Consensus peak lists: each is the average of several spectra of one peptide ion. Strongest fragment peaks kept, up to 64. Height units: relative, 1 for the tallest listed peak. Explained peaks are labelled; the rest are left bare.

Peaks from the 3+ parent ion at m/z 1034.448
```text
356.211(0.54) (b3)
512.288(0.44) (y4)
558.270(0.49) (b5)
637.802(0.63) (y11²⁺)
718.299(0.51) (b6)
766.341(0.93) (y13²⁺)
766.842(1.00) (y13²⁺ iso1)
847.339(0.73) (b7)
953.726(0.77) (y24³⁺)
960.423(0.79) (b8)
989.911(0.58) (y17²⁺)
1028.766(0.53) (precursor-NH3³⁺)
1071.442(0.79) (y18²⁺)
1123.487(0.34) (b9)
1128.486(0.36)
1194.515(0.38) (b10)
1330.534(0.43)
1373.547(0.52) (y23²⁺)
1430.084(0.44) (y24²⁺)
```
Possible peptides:
1. IELSDC(cam)EIYASC(cam)EPC(cam)PMC(cam)FGAVHLSR [90%]
Mods: carbamidomethylation on C6, carbamidomethylation on C12, carbamidomethylation on C15 and carbamidomethylation on C18
Theoretical neutral mass: 3100.3221 Da
Bonds covered: 11 of 25
Residues whose order the peaks leave open: I1-E2, S4-D5, S11-E13, P14-C15, P16-V22, H23-R26

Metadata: Sample source (organism): Zea mays. The spectra were recorded with CID fragmentation.